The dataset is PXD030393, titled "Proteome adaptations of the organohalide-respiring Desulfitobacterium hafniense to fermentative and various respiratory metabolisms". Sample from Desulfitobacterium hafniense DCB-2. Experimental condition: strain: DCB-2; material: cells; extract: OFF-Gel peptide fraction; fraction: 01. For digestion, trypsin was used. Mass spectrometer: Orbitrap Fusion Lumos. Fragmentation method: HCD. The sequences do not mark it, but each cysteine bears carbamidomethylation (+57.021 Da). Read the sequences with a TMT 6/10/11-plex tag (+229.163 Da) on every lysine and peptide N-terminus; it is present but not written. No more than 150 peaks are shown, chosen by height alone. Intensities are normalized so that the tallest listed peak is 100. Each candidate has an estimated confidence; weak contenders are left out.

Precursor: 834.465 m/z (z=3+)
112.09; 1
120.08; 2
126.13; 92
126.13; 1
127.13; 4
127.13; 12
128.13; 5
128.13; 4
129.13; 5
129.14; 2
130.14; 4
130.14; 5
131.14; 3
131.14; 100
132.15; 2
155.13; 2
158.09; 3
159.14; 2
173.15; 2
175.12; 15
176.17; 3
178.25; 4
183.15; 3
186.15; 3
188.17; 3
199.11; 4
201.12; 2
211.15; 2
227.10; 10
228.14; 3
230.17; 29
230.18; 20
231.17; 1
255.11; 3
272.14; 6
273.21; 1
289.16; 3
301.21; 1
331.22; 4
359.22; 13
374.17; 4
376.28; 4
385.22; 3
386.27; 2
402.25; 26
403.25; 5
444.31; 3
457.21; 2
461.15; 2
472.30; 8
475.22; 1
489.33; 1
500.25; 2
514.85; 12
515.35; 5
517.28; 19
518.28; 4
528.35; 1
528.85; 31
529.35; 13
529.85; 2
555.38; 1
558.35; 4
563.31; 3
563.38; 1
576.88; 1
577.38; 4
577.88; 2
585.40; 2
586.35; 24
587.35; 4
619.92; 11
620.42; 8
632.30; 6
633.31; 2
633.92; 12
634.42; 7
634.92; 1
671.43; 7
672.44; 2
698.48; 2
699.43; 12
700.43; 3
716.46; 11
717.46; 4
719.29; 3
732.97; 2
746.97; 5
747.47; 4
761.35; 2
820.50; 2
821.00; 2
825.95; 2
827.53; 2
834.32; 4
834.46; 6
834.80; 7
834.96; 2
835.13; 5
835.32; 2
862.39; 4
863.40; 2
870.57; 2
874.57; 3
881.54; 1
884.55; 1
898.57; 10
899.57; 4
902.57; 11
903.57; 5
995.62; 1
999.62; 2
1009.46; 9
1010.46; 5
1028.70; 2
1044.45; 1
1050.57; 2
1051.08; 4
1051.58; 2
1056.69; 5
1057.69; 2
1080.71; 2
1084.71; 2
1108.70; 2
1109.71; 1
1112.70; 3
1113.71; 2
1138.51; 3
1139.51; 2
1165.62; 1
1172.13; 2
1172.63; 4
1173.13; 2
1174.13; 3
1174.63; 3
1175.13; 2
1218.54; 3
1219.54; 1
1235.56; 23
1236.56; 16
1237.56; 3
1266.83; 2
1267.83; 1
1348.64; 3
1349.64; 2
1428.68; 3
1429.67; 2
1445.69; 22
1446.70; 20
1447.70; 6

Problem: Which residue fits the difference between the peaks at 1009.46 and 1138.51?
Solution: The step is 129.05; glutamate (E) has residue mass 129.04 and matches it.

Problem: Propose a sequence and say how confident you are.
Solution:
#1 ELNLKPLPEFTEDDLNR	99%

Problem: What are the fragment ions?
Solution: 112.09 -> imm. R-NH3, 120.08 -> imm. F, 126.13 -> reporter, 126.13 -> reporter, 127.13 -> reporter, 127.13 -> reporter, 128.13 -> reporter, 128.13 -> reporter, 129.13 -> reporter, 129.14 -> reporter, 130.14 -> reporter, 130.14 -> reporter, 131.14 -> reporter, 131.14 -> reporter, 132.15 -> reporter 13C, 158.09 -> y1-NH3, 175.12 -> y1, 183.15 -> int. PL-CO, 199.11 -> int. PE-CO, 211.15 -> int. PL, 227.10 -> int. PE, 228.14 -> int. LN, 230.17 -> cleaved tag, 231.17 -> cleaved tag 13C, 272.14 -> y2-NH3, 289.16 -> y2, 331.22 -> a1, 359.22 -> b1, 374.17 -> int. PEF, 385.22 -> y3-NH3, 402.25 -> y3, 403.25 -> y3 13C, 444.31 -> a2, 461.15 -> int. TEDD, 472.30 -> b2, 475.22 -> int. PEFT, 500.25 -> y4-NH3, 517.28 -> y4, 518.28 -> y4 13C, 528.85 -> b5++, 529.35 -> b5++ 13C, 529.85 -> b5++ 13C2, 558.35 -> a3, 577.38 -> b6++, 577.88 -> b6++ 13C, 585.40 -> int. NLK, 586.35 -> b3, 587.35 -> b3 13C, 632.30 -> y5, 633.31 -> y5 13C, 633.92 -> b7++, 634.42 -> b7++ 13C, 634.92 -> b7++ 13C2, 671.43 -> a4, 672.44 -> a4 13C, 698.48 -> int. LNLK, 699.43 -> b4, 700.43 -> b4 13C, 719.29 -> int. PEFTED, 746.97 -> b9++, 747.47 -> b9++ 13C, 761.35 -> y6, 820.50 -> b10++, 821.00 -> b10++ 13C, 834.46 -> parent+++, 834.80 -> parent+++ 13C, 835.13 -> parent+++ 13C2, 862.39 -> y7, 863.40 -> y7 13C, 1009.46 -> y8, 1010.46 -> y8 13C, 1028.70 -> a5, 1050.57 -> b14++, 1051.08 -> b14++ 13C, 1051.58 -> b14++ 13C2, 1056.69 -> b5, 1057.69 -> b5 13C, 1138.51 -> y9, 1139.51 -> y9 13C, 1218.54 -> y10-NH3, 1219.54 -> y10-NH3 13C, 1235.56 -> y10, 1236.56 -> y10 13C, 1237.56 -> y10 13C2, 1266.83 -> b7, 1267.83 -> b7 13C, 1348.64 -> y11, 1349.64 -> y11 13C, 1428.68 -> y12-NH3, 1429.67 -> y12-NH3 13C, 1445.69 -> y12, 1446.70 -> y12 13C, 1447.70 -> y12 13C2